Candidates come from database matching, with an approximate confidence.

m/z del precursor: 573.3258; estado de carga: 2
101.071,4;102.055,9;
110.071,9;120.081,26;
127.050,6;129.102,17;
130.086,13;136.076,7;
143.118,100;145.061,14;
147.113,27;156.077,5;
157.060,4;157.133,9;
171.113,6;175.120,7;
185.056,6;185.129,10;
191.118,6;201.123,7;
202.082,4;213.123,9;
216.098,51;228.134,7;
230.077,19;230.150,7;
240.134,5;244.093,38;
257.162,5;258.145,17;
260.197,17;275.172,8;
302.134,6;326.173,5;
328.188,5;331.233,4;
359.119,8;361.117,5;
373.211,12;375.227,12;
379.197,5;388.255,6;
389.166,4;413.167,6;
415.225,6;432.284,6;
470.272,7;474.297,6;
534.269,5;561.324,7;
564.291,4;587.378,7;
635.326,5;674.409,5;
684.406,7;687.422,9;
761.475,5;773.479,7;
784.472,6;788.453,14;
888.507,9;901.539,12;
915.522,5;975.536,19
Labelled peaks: {"147.11": "y1 +K", "260.20": "y2 +I", "375.23": "y3 +D", "474.30": "y4 +V", "587.38": "y5 +L", "773.48": "y7 +SV", "888.51": "y8 +D", "975.54": "y9 +S", "171.11": "b1 +(+57.02)-I", "258.15": "b2 +S", "129.10": "y1-H2O", "130.09": "y1-NH3", "240.13": "b2-H2O", "143.12": "a1", "230.15": "a2", "302.13": "internal DSV", "328.19": "internal LVD", "389.17": "internal SDSV"}
Likeliest peptide: (+57.02)-ISDSVLVDIK
Match probability: 85%
PTMs: carbamidomethylation on the N-terminus
Theoretical neutral mass: 1144.6340 Da
Share of listed intensity explained: 40%
Backbone bonds with an ion: 8 of 9
Organism: Homo sapiens

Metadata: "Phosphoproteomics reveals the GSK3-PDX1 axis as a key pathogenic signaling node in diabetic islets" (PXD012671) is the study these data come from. Species in the dataset: Homo sapiens and Mus musculus. Recorded for this sample: material: pancreatic islets. The peptides come from proteins digested with trypsin. Instrument: Q Exactive (fragmentation by HCD).